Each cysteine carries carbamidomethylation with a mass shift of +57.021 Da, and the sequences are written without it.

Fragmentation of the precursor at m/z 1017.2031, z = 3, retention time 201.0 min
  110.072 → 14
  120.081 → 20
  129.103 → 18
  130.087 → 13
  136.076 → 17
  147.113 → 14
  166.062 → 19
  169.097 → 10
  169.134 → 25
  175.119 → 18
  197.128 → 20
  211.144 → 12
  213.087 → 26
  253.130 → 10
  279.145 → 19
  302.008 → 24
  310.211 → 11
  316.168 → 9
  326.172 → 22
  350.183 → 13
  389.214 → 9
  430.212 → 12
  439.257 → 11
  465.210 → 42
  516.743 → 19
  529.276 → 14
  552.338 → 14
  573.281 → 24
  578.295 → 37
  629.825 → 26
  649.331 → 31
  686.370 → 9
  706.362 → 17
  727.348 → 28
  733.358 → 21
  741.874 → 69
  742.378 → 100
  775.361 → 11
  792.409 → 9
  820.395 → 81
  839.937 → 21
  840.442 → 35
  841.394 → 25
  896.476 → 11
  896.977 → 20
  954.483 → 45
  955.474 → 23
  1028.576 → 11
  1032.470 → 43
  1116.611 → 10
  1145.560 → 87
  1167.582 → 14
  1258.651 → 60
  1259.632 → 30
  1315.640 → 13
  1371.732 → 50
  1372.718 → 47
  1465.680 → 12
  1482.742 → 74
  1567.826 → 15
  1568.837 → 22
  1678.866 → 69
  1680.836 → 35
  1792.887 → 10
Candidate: (fo)-HIADLAGNPDLILPVPAFNVINGGSHAGNK (0.70)
Peaks accounted for: 110.072 -> immonium H; 120.081 -> immonium F; 129.103 -> y1-H2O; 130.087 -> y1-NH3; 147.113 -> y1; 166.062 -> b1; 169.097 -> int. PA; 169.134 -> int. PV-CO; 197.128 -> int. PV; 211.144 -> int. LP; 213.087 -> int. PD; 279.145 -> b2; 310.211 -> int. LPV; 316.168 -> b6-H2O 2+; 326.172 -> int. PDL; 350.183 -> b3; 389.214 -> y4; 430.212 -> int. PAFN; 439.257 -> int. PDLI; 465.210 -> b4; 516.743 -> b10 2+; 529.276 -> int. PAFNV; 552.338 -> int. PDLIL; 573.281 -> b11 2+; 578.295 -> b5; 629.825 -> b12 2+; 649.331 -> b6; 686.370 -> b13 2+; 706.362 -> b7; 727.348 -> y8; 733.358 -> y15-NH3 2+; 741.874 -> y15 2+; 742.378 -> y15 2+ isotope; 820.395 -> b8; 839.937 -> y17 2+; 840.442 -> y17 2+ isotope; 841.394 -> y9; 896.476 -> y18 2+; 896.977 -> y18 2+ isotope; 954.483 -> y10; 1032.470 -> b10; 1145.560 -> b11; 1167.582 -> y12; 1258.651 -> b12; 1371.732 -> b13; 1482.742 -> y15; 1567.826 -> b15; 1568.837 -> b15 isotope; 1678.866 -> y17

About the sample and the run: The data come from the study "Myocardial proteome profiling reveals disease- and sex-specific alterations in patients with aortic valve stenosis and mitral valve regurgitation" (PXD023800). Organism of origin: Homo sapiens. The sample: run type: pooled QC; method: Q Exactive HF-X, label-free data-dependent acquisition, unfractionated. Digestion: trypsin. Fragmentation type: HCD.